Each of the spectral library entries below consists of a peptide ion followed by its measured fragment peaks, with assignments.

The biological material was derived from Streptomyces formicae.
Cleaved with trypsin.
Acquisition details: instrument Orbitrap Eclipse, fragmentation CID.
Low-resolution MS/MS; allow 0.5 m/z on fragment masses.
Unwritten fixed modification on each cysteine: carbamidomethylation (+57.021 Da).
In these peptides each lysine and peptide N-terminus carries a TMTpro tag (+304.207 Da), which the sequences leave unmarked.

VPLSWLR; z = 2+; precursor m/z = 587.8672
1) m_z=175.12, h=43, annotation=y1
2) m_z=271.16, h=54, annotation=y2-17
3) m_z=305.17, h=66
4) m_z=376.27, h=206, annotation=a1
5) m_z=404.26, h=727, annotation=b1
6) m_z=405.24, h=51, annotation=b1 isotope
7) m_z=451.37, h=124
8) m_z=452.34, h=99
9) m_z=457.33, h=54, annotation=y3-17
10) m_z=531.25, h=44
11) m_z=535.24, h=44
12) m_z=538.77, h=67
13) m_z=544.31, h=80, annotation=y4-17
14) m_z=566.87, h=65
15) m_z=572.79, h=47
16) m_z=578.83, h=307, annotation=parent-18(2+)
17) m_z=605.80, h=46
18) m_z=614.44, h=77, annotation=b3
19) m_z=648.38, h=49
20) m_z=648.95, h=48
21) m_z=655.25, h=88
22) m_z=655.84, h=110
23) m_z=683.39, h=72, annotation=b4-18
24) m_z=701.42, h=149, annotation=b4
25) m_z=771.43, h=1000, annotation=y6
26) m_z=772.35, h=99, annotation=y6 isotope
27) m_z=869.50, h=44, annotation=b5-18
28) m_z=870.36, h=45
29) m_z=887.47, h=189, annotation=b5
30) m_z=945.53, h=125
31) m_z=1000.58, h=239, annotation=b6
32) m_z=1013.62, h=85
33) m_z=1014.55, h=415
34) m_z=1015.57, h=187
35) m_z=1016.57, h=211
36) m_z=1017.58, h=561
37) m_z=1018.01, h=42
38) m_z=1018.58, h=391
39) m_z=1019.58, h=468
40) m_z=1020.56, h=311
How sure: 99%

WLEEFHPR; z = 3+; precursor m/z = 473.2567
1) m_z=205.14, h=154, annotation=y3(2+)
2) m_z=259.07, h=109
3) m_z=272.17, h=1000, annotation=y2
4) m_z=273.16, h=102
5) m_z=278.58, h=414, annotation=y4(2+)
6) m_z=279.07, h=99
7) m_z=280.08, h=154
8) m_z=285.04, h=102
9) m_z=288.66, h=302
10) m_z=334.16, h=312
11) m_z=334.64, h=117, annotation=y5-17(2+) or y5-18(2+)
12) m_z=343.25, h=326, annotation=y5(2+)
13) m_z=367.16, h=109, annotation=b3(2+)
14) m_z=398.65, h=219, annotation=y6-18(2+)
15) m_z=399.28, h=106
16) m_z=407.70, h=162, annotation=y6(2+)
17) m_z=409.22, h=741, annotation=y3
18) m_z=455.35, h=174, annotation=y7-18(2+)
19) m_z=461.29, h=110
20) m_z=464.22, h=301, annotation=y7(2+)
21) m_z=467.21, h=382, annotation=parent-18(3+)
22) m_z=467.62, h=133
23) m_z=491.25, h=666, annotation=b1
24) m_z=556.30, h=805, annotation=y4
25) m_z=557.26, h=173, annotation=y4 isotope
26) m_z=559.77, h=217
27) m_z=573.80, h=740, annotation=b6(2+)
28) m_z=574.36, h=186
29) m_z=604.38, h=861, annotation=b2
30) m_z=605.33, h=148, annotation=b2 isotope
31) m_z=631.28, h=111
32) m_z=632.02, h=190
33) m_z=685.38, h=785, annotation=y5
34) m_z=686.34, h=185, annotation=y5 isotope
35) m_z=733.41, h=682, annotation=b3
36) m_z=734.41, h=179, annotation=b3 isotope
37) m_z=814.33, h=357, annotation=y6
38) m_z=862.46, h=581, annotation=b4
39) m_z=863.45, h=145, annotation=b4 isotope
40) m_z=1009.48, h=333, annotation=b5
How sure: 99%